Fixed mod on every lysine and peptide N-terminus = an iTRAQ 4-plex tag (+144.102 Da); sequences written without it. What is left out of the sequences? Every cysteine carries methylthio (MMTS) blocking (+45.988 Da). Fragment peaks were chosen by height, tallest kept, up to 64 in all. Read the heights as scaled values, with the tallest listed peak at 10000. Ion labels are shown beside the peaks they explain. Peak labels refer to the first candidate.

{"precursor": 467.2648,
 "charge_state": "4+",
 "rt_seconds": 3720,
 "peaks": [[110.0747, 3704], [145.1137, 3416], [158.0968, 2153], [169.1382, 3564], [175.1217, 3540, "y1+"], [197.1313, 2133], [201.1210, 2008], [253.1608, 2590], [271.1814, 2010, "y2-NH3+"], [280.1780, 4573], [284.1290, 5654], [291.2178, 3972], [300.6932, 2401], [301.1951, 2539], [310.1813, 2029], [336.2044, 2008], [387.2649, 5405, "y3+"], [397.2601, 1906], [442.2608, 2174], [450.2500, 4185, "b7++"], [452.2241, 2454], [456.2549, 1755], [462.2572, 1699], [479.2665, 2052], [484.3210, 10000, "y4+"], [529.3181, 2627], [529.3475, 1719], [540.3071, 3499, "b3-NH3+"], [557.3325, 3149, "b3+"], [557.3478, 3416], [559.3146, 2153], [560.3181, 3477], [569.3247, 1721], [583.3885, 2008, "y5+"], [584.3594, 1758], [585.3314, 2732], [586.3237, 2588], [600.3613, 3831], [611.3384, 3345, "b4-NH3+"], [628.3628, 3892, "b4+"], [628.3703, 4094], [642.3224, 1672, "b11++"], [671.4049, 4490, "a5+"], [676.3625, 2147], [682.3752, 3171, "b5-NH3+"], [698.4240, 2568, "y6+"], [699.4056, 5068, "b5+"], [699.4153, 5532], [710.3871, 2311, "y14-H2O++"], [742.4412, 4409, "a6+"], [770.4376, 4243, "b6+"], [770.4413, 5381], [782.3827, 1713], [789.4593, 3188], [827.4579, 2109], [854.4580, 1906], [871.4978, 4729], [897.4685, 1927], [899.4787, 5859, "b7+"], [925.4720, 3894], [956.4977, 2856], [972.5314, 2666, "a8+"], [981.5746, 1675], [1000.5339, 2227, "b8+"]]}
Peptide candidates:
* RQQAAAETPADVPVIR - near certain, 99%
Mods: only the fixed ones
Chemical formula: C77[13C]3H136N25[15N]O25
Calculated monoisotopic mass: 1865.0241 Da
Precursor mass error: +3.2 ppm
Share of listed intensity explained: 40%
From protein: Ribonucleoside-diphosphate reductase (DN052_09530, A0A2W1KDW0)
Protein positions: 124-139
Taxon: Acidithiobacillus ferrooxidans
Precursor neutral mass: 1865.030 Da

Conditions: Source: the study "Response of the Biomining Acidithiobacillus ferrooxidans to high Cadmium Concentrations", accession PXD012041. In terms of species, the sample is from Acidithiobacillus ferrooxidans ATCC 53993. Sample details: strain: ATCC 53993; material: cells; itraq mix: control (114), adapted to 100 mM CdSO4 (115), 60 min shock in 75 mM CdSO4 (116). Enzyme used for proteolysis: trypsin. Which instrument? TripleTOF 5600.